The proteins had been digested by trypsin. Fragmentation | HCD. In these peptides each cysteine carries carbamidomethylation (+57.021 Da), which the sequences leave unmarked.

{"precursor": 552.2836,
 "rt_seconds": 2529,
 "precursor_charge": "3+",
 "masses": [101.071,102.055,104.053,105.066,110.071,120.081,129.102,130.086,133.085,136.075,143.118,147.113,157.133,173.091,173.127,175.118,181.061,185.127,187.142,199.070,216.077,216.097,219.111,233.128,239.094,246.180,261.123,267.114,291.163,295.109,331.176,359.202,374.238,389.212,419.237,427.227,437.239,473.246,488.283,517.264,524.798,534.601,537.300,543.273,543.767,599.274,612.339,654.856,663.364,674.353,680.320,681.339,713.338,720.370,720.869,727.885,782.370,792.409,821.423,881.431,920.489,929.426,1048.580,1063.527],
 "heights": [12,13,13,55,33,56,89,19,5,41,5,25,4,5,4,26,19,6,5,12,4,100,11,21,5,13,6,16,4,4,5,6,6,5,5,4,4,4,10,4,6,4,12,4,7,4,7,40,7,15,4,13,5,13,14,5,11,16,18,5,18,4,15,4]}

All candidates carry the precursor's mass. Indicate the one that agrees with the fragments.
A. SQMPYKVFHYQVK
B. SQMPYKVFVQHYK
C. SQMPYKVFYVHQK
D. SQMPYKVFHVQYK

Choice A, SQMPYKVFHYQVK. Number of matched b and y ions: 12 for A, 9 for B, 9 for C and 10 for D.

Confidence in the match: near certain
Fragment annotation:
* 147.113 = y1
* 246.180 = y2
* 374.238 = y3
* 537.300 = y4
* 674.353 = y5
* 821.423 = y6
* 920.489 = y7
* 1048.580 = y8
* 524.798 = y8^2
* 654.856 = y10^2
* 720.370 = y11^2
* 216.097 = b2
* 129.102 = y1-H2O
* 130.086 = y1-NH3
* 199.070 = b2-NH3
* 233.128 = int PY-CO
* 261.123 = int PY
* 488.283 = int PYKV
* 101.071 = imm Q
* 104.053 = imm M
* 110.071 = imm H
* 120.081 = imm F
* 136.075 = imm Y
* 720.869 = y11^2 13C